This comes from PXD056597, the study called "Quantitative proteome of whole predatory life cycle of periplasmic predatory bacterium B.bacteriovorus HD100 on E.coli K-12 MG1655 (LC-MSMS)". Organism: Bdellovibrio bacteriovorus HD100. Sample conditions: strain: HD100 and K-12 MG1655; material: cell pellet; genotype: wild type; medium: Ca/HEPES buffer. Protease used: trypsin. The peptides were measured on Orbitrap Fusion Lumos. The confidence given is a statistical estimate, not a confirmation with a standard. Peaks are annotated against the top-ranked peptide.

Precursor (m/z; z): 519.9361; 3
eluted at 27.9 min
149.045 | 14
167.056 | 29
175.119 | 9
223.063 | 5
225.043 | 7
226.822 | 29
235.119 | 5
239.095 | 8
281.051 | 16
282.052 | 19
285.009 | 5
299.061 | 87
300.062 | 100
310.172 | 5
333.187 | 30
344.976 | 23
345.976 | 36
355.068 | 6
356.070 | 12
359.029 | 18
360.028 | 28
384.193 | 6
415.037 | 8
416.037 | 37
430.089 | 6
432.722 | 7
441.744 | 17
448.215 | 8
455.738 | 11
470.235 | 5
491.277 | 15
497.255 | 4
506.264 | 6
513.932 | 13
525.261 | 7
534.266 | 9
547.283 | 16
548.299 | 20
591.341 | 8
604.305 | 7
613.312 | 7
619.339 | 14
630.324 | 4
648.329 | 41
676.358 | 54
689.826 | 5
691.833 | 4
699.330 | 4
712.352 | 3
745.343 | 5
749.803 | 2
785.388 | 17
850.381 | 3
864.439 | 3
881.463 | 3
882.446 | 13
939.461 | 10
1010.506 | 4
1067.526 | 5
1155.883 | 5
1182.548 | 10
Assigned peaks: 175.12 = y1 +R, 333.19 = y3 +AS, 448.22 = y4 +D, 547.28 = y5 +V, 648.33 = y6 +T, 785.39 = y7 +H, 882.45 = y8 +P, 939.46 = y9 +G, 470.24 = y9 2+, 1010.51 = y10 +A, 1067.53 = y11 +G, 534.27 = y11 2+, 1182.55 = y12 +D, 491.28 = b2 +(+304.21)-AD, 548.30 = b3 +G, 619.34 = b4 +A, 676.36 = b5 +G, 455.74 = b7 2+ +PH, 506.26 = b8 2+ +T, 613.31 = b10 2+ +VD, 630.32 = y6-H2O, 384.19 = y7-H2O 2+, 864.44 = y8-H2O, 432.72 = y8-H2O 2+, 525.26 = y11-H2O 2+, 497.26 = b8-H2O 2+, 604.31 = b10-H2O 2+, 591.34 = a4, 513.93 = precursor-H2O 3+
Likeliest peptide: (+304.21)-ADGAGPHTVDASR
Assignment confidence: near certain, 99%
Modified residues: a TMTpro tag on the N-terminus; Share of listed intensity explained: 40%; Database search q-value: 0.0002; Source protein: Heme-binding protein (Bd0648, Q6MQ37); Position in protein: 73-85; Observed mass: 1556.786 Da; Order taken from the database: A11-S12